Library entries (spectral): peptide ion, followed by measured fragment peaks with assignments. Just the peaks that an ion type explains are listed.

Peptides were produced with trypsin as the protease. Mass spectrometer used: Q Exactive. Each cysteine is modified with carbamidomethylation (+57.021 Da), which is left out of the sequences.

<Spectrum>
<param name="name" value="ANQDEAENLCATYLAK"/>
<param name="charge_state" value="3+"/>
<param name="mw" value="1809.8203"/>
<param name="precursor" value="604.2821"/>
<mzs>129.102 130.086 133.043 136.076 147.113 169.061 186.088 200.139 201.123 218.150 297.119 315.112 315.130 331.234 333.122 449.240 494.298 541.190 558.215 595.345 666.382 826.412 872.337</mzs>
<intensities>1.00 0.19 0.32 0.46 0.41 0.09 0.17 0.25 0.12 0.29 0.08 0.11 0.08 0.19 0.11 0.09 0.13 0.13 0.10 0.21 0.42 0.50 0.08</intensities>
<assignment>"y1-H2O" "y1-NH3" "imm(C(cam))" "imm(Y)" "y1" "b2-NH3" "b2" "y2-H2O" "y2-NH3" "y2" "b3-NH3" "internal CAT-H2O" "internal AEN" "y3" "internal CAT" "internal ATYL" "y4" "b5-NH3" "b5" "y5" "y6" "y7" "b8"</assignment>
</Spectrum>
Confidence: 0.99

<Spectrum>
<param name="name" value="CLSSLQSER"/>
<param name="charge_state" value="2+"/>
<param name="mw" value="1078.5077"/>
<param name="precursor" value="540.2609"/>
<mzs>84.045 86.097 101.072 102.055 133.043 173.129 175.119 183.113 201.123 246.127 274.122 304.161 361.154 391.193 519.253 632.336 719.369 788.389 806.401 919.484</mzs>
<intensities>0.06 0.17 0.02 0.02 0.22 0.08 0.15 0.07 0.03 1.00 0.17 0.02 0.08 0.06 0.10 0.10 0.17 0.03 0.59 0.02</intensities>
<assignment>"imm(E-H2O)" "imm(L/I)" "imm(Q)" "imm(E)" "a1" "internal LS-CO" "y1" "internal LS-H2O" "internal LS" "a2" "b2" "y2" "b3" "y3" "y4" "y5" "y6" "y7-H2O" "y7" "y8"</assignment>
</Spectrum>
Confidence: 0.99

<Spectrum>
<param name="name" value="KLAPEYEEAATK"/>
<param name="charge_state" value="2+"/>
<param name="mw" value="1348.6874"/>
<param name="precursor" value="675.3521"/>
<mzs>101.108 129.103 130.087 147.113 169.097 199.108 214.192 224.176 225.160 227.103 230.150 242.186 248.161 285.229 293.114 295.213 296.198 313.223 319.198 390.166 390.235 519.208 519.277 648.252 648.321 719.288 811.384 940.425 1019.464 1037.478 1102.540 1108.513 1221.598</mzs>
<intensities>0.14 1.00 0.11 0.12 0.02 0.02 0.02 0.09 0.06 0.03 0.02 0.07 0.12 0.08 0.01 0.11 0.02 0.16 0.03 0.07 0.08 0.03 0.02 0.02 0.03 0.01 0.06 0.02 0.02 0.32 0.03 0.18 0.06</intensities>
<assignment>"a1" "y1-H2O" "y1-NH3" "y1" "internal AP" "internal PE-CO" "a2" "b2-H2O" "b2-NH3" "internal PE" "y2-H2O" "b2" "y2" "a3" "internal EY" "b3-H2O" "b3-NH3" "b3" "y3" "internal PEY" "y4" "internal PEYE" "y5" "internal PEYEE" "y6" "internal PEYEEA" "y7" "y8" "y9-H2O" "y9" "b10" "y10" "y11"</assignment>
</Spectrum>
Confidence: 0.99

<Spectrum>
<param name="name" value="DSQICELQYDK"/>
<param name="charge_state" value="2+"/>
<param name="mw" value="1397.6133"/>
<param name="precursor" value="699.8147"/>
<mzs>101.072 102.056 129.103 130.087 136.076 147.113 175.072 185.056 203.066 242.150 262.140 272.070 290.081 313.114 331.125 403.165 425.203 531.223 535.251 536.236 553.262 666.346 795.392 955.422 1068.504</mzs>
<intensities>1.00 0.09 0.23 0.10 0.06 0.24 0.21 0.08 0.08 0.05 0.09 0.05 0.08 0.26 0.18 0.09 0.27 0.05 0.06 0.05 0.08 0.05 0.07 0.31 0.24</intensities>
<assignment>"imm(Q)" "imm(E)" "y1-H2O" "y1-NH3" "imm(Y)" "y1" "a2" "b2-H2O" "b2" "internal QI" "y2" "internal CE-H2O" "internal CE" "b3-H2O" "b3" "internal ICE" "y3" "internal QICE" "y4-H2O" "y4-NH3" "y4" "y5" "y6" "y7" "y8"</assignment>
</Spectrum>
Confidence: 0.99

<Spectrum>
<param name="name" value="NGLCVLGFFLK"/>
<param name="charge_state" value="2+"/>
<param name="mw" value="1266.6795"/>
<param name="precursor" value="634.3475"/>
<mzs>120.081 130.086 133.043 144.077 147.113 172.072 268.130 285.156 407.265 611.355 724.439 823.507 983.540</mzs>
<intensities>0.54 0.14 0.21 0.26 0.14 1.00 0.17 0.69 0.45 0.52 0.61 0.45 0.44</intensities>
<assignment>"imm(F)" "y1-NH3" "imm(C(cam))" "a2" "y1" "b2" "b3-NH3" "b3" "y3" "y5" "y6" "y7" "y8"</assignment>
</Spectrum>
Confidence: 0.99

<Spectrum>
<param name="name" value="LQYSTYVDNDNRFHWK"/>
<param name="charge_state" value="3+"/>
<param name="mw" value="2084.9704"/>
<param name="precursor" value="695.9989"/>
<mzs>147.113 159.092 214.156 225.123 242.150 333.191 405.213 887.462 1116.532 1231.556 1330.625</mzs>
<intensities>0.45 0.65 0.08 0.35 1.00 0.17 0.12 0.11 0.13 0.11 0.09</intensities>
<assignment>"y1" "imm(W)" "a2" "b2-NH3" "b2" "y2" "b3" "y6" "y8" "y9" "y10"</assignment>
</Spectrum>
Confidence: 0.99